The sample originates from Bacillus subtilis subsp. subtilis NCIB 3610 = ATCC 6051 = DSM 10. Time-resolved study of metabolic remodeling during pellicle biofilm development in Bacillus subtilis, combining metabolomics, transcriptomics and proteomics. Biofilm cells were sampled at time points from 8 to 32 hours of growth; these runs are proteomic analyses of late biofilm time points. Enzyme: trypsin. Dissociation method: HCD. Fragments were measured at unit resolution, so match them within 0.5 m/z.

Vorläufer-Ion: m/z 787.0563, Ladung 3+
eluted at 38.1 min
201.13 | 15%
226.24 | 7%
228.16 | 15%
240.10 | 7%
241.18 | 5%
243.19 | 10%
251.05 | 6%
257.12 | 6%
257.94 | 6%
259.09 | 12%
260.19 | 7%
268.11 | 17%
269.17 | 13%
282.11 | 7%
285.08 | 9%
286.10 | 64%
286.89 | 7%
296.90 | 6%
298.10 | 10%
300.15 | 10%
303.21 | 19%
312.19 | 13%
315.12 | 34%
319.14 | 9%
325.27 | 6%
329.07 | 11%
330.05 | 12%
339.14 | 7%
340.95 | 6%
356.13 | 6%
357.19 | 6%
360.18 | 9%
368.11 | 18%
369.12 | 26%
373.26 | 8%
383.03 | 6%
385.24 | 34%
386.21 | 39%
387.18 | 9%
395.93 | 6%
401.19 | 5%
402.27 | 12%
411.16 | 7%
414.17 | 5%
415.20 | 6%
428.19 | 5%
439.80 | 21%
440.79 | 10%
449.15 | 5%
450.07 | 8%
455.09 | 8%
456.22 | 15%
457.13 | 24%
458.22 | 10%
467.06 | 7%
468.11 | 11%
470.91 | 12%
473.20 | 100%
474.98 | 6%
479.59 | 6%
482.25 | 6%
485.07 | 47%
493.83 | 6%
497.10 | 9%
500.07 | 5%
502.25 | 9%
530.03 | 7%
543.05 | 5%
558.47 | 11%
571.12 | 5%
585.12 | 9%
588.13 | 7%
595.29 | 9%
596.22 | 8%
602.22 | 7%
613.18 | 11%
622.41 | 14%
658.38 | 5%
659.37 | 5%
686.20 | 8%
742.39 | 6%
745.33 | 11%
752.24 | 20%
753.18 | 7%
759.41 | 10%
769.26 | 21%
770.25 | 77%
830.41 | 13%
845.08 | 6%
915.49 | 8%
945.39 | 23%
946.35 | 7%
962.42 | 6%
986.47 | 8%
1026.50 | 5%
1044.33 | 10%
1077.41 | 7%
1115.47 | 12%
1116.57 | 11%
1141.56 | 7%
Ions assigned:
m/z 373.26: y3+
m/z 502.25: y4+
m/z 759.41: y6+
m/z 830.41: y7+
m/z 945.39: y8+
m/z 473.20: y8++
m/z 257.12: b2+
m/z 386.21: b3+
m/z 457.13: b4+
m/z 915.49: b8+
m/z 986.47: b9+
m/z 658.38: b12++
m/z 1026.50: y9-H2O+
m/z 240.10: b2-NH3+
m/z 368.11: b3-H2O+
m/z 369.12: b3-NH3+
m/z 558.47: y10++ or b10++
m/z 1115.47: b10+ or y10+
m/z 387.18: b3+ isotope
m/z 946.35: y8+ isotope
Best match: KKEAEEEAAEEAVDAQEELLK - 99%
PTMs: none
Elemental formula: C99H163N25O41
Calculated mass: 2358.1438 Da
Mass error: +1.4 ppm
Share of listed intensity explained: 27%
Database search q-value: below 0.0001
From protein: Large-conductance mechanosensitive channel (mscL, P94585)
Protein positions: 96-116
Measured neutral mass: 2358.147 Da